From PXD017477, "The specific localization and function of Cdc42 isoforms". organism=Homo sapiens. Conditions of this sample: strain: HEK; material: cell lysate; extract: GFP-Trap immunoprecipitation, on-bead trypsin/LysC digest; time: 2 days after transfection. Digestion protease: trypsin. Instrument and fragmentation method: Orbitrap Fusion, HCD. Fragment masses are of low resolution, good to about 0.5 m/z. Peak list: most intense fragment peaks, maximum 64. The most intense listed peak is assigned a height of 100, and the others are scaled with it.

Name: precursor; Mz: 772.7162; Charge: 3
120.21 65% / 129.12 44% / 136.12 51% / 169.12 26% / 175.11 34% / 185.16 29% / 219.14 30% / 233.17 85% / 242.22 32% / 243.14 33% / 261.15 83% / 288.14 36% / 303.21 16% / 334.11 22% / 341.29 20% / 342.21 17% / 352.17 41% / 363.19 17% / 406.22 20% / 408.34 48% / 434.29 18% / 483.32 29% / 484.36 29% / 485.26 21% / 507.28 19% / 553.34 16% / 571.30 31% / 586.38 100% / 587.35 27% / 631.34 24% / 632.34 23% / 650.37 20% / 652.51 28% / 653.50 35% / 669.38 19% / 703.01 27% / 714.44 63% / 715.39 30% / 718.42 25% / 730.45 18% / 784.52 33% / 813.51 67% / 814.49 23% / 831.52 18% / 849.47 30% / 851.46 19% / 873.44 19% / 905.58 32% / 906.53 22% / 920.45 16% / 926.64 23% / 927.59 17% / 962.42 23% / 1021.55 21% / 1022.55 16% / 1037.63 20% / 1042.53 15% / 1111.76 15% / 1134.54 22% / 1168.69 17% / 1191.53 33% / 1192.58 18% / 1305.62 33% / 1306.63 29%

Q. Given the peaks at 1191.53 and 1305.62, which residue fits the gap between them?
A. The peaks are 114.09 apart, matching asparagine (N) with residue mass 114.04.

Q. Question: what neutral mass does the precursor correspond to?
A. M = (m/z − 1.00728) × 3 = 2315.127 Da.

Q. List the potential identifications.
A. {"LFFVIEYVNGGDLMFHMQR": "99%"}

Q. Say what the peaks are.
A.
120.21,immonium F
136.12,immonium Y
175.11,y1
233.17,a2
243.14,b2-H2O
261.15,b2
303.21,y2
408.34,b3
434.29,y3
507.28,b4
553.34,y4-H2O
571.30,y4
653.50,y11++
703.01,y12++
718.42,y5
784.52,y13++
849.47,y6
873.44,b15++
905.58,y15++
962.42,y7
1134.54,y9
1191.53,y10
1192.58,y10 iso1
1305.62,y11
1306.63,y11 iso1

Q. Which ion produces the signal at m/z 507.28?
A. The identity of the m/z 507.28 peak is b4: the first 4 residues (LFFV), charge 1+.

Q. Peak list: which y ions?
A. y1, y2, y3, y4, y5, y6, y7, y9, y10, y11, y12, y13 and y15.

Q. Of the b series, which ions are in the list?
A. b2, b3, b4 and b15.

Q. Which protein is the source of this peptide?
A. Protein kinase C iota type (PRKCI, P41743), residues 328 to 346.